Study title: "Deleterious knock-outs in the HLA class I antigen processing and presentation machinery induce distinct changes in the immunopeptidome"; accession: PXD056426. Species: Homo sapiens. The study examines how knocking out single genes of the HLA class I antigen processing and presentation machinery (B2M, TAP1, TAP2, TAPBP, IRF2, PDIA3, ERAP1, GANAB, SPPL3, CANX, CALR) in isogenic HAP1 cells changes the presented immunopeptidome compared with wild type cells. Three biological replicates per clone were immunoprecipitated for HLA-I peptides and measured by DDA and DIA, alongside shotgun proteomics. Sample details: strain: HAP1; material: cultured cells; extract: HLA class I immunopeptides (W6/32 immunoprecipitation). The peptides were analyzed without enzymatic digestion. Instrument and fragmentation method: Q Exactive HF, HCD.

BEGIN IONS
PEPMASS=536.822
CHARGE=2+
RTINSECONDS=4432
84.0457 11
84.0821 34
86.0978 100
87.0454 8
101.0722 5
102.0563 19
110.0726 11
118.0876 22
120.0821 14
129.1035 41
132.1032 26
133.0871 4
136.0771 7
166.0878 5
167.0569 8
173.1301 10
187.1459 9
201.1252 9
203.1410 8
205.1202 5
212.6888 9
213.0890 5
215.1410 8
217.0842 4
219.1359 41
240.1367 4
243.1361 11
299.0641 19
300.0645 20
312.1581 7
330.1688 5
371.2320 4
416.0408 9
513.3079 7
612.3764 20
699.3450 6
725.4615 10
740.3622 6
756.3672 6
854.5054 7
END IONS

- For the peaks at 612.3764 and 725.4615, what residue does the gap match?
  The match is leucine or isoleucine (L/I): gap 113.0851, residue mass 113.0841.

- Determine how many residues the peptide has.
  The peptide has 10 residues.

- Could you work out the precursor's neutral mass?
  A neutral mass of 1071.629 Da follows from (m/z − 1.00728) × 2.

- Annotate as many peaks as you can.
  84.05 -> immonium E-H2O, 84.08 -> immonium K-NH3, 86.10 -> immonium L/I, 102.06 -> immonium E, 118.09 -> y1, 201.13 -> y2-H2O, 215.14 -> internal EI-CO, 219.14 -> y2, 240.14 -> b2-H2O, 243.14 -> internal EI, 330.17 -> y3-H2O, 371.23 -> b3, 513.31 -> b5, 612.38 -> b6, 725.46 -> b7, 854.51 -> b8

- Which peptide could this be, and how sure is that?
  KEIAAVIETV
Posterior probability: 0.99

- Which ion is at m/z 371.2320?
  The peak at m/z 371.2320 belongs to b3, i.e. the first 3 residues (KEI), charge 1+.

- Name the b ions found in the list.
  b3, b5, b6, b7 and b8.

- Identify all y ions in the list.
  y1 and y2.